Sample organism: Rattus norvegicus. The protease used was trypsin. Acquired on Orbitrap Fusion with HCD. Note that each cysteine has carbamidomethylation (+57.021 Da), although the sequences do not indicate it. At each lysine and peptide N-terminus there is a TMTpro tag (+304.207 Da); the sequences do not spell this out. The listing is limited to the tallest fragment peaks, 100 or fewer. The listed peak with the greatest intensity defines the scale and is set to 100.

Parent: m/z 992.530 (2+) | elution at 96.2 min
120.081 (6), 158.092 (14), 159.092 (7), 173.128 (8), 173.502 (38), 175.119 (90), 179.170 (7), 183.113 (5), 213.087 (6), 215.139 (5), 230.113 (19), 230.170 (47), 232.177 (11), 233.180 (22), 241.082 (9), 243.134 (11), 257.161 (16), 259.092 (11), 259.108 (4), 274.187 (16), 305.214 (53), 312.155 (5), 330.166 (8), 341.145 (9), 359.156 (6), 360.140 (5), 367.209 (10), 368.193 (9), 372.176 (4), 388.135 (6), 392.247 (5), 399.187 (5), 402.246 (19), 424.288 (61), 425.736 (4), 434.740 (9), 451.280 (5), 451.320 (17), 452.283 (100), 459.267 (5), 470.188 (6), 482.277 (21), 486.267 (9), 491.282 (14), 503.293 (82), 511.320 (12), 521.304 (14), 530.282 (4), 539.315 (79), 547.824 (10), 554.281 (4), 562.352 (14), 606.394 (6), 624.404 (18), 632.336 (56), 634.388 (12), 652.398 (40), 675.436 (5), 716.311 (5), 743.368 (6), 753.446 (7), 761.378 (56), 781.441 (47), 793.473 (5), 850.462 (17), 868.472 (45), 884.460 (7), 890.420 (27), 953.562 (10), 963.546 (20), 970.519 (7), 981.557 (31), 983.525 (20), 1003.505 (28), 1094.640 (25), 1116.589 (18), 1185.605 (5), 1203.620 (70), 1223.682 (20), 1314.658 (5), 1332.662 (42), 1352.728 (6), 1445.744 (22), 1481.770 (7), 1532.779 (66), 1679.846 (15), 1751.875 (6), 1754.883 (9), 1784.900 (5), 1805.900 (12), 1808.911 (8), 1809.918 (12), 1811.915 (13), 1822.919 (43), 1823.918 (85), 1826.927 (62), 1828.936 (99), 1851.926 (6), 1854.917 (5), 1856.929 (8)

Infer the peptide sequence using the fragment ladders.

Precursor neutral mass is 1983.045 Da (m/z 992.530, charge state 2+).

y ions: C-terminus first, starting mass water plus a proton (19.018):
y1 175.119: +156.101 = R
y2 274.187: +99.068 = V
y3 402.246: +128.059 = Q
y4 503.293: +101.047 = T
y5 632.336: +129.043 = E
y6 761.378: +129.042 = E
y7 890.420: +129.042 = E
y8 1003.505: +113.085 = L/I
y9 1116.589: +113.084 = L/I
y10 1203.620: +87.031 = S
y11 1332.662: +129.042 = E
y12 1445.744: +113.082 = L/I
y13 1532.779: +87.035 = S
The last y ion falls 451.27 short of MH+, which corresponds to F with the terminal +304.21

b series from the N-terminal end, starting value H+ (1.007):
b1 452.283: +451.276 = F with the terminal +304.21
b2 539.315: +87.032 = S
b3 652.398: +113.083 = L/I
b4 781.441: +129.043 = E
b5 868.472: +87.031 = S
b6 981.557: +113.085 = L/I
b7 1094.640: +113.083 = L/I
b8 1223.682: +129.042 = E
b9 1352.728: +129.046 = E
b10 1481.770: +129.042 = E

So the match is FSIESLLEEETQVR, and its mass works out to 1983.049 Da. The steps do not tell L from I, so the letters chosen there are not shown by the ladders.

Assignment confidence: 99%
Assignments: {"452.283": "b(1)", "175.119": "y(1)", "503.293": "y(4)", "539.315": "b(2)", "1203.620": "y(10)", "1532.779": "y(13)", "424.288": "a(1)", "632.336": "y(5)", "761.378": "y(6)", "305.214": "cleaved tag", "781.441": "b(4)", "868.472": "b(5)", "1332.662": "y(11)", "652.398": "b(3)", "981.557": "b(6)", "1003.505": "y(8)", "890.420": "y(7)", "1094.640": "b(7)", "1445.744": "y(12)", "963.546": "b(6)-H2O", "1223.682": "b(8)", "983.525": "precursor-H2O²⁺", "230.113": "internal-TQ", "402.246": "y(3)", "1116.589": "y(9)", "624.404": "a(3)", "850.462": "b(5)-H2O", "274.187": "y(2)", "257.161": "y(2)-NH3", "158.092": "y(1)-NH3", "521.304": "b(2)-H2O", "634.388": "b(3)-H2O", "511.320": "a(2)", "259.092": "internal-EE", "243.134": "internal-IE", "953.562": "a(6)", "486.267": "y(4)-NH3", "241.082": "internal-EE-H2O", "341.145": "internal-ETQ-H2O", "330.166": "internal-SIE", "1481.770": "b(10)", "753.446": "a(4)", "1352.728": "b(9)", "388.135": "internal-EEE", "743.368": "y(6)-H2O", "120.081": "Imm-F", "359.156": "internal-ETQ", "360.140": "internal-EET", "1314.658": "y(11)-H2O", "215.139": "internal-IE-CO", "1185.605": "y(10)-H2O", "312.155": "internal-SIE-H2O", "372.176": "internal-LEE"}